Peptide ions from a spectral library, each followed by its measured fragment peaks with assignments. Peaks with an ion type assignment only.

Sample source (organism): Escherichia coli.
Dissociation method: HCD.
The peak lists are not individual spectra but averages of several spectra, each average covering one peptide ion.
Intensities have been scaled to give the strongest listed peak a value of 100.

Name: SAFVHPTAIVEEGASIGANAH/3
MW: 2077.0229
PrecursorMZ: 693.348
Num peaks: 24
102.055 51 immonium E
110.071 95 immonium H
120.081 100 immonium F
131.082 14 a2
156.077 88 y1
159.077 17 b2
227.115 28 y2
243.110 15 int GAN
306.145 18 b3
318.181 65 int AFV
341.156 25 y3
405.215 15 b4
412.193 16 y4
452.190 15 y5-17
469.215 70 y5
542.273 57 b5
582.300 20 y6
669.333 26 y7
740.372 18 b7
793.399 17 b8-18
797.392 18 y9
811.411 53 b8
924.495 73 b9
1023.567 31 b10
ID confidence: very strong, 99%

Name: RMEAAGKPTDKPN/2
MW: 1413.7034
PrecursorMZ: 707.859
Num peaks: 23
213.087 14 y2-17
230.113 100 y2
244.129 15 int DK
314.134 14 int PTD
358.208 11 y3
417.190 11 b3
421.221 6 b8^2+
529.255 9 b10^2+
559.263 9 b5
584.302 8 b11-18^2+
593.306 65 b11^2+
616.286 17 b6
633.323 25 b12-17^2+
641.832 9 b12^2+
654.308 8 y6-17
671.331 9 y6
699.345 36 p-17^2+
727.353 17 b7-17
744.381 57 b7
942.484 6 b9
1040.482 7 b10-17
1057.509 32 b10
1185.602 30 b11
ID confidence: very strong, 99%

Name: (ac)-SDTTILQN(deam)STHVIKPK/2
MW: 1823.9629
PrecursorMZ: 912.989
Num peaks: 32
129.102 20 y1-18
130.087 6 y1-17
147.113 12 y1
187.144 6 int TI-28
215.139 6 int TI
226.155 11 y2-18
227.067 9 b2-18
244.166 37 y2
328.114 19 b3-18
346.125 10 b3
372.261 16 y3
425.216 8 int STHV
429.162 100 b4-18
447.172 19 b4
485.345 8 y4
542.246 59 b5-18
560.255 11 b5
584.413 6 y5
673.343 5 b6
904.478 7 p-17^2+
909.557 16 y8
1024.580 35 y9
1134.638 7 y10-18
1135.619 17 y10-17
1152.639 17 y10
1241.566 5 b11
1265.734 34 y11
1340.644 5 b12
1378.804 7 y12
1453.713 8 b13
1581.822 5 b14
1582.810 7 b14 iso1
ID confidence: very strong, 99%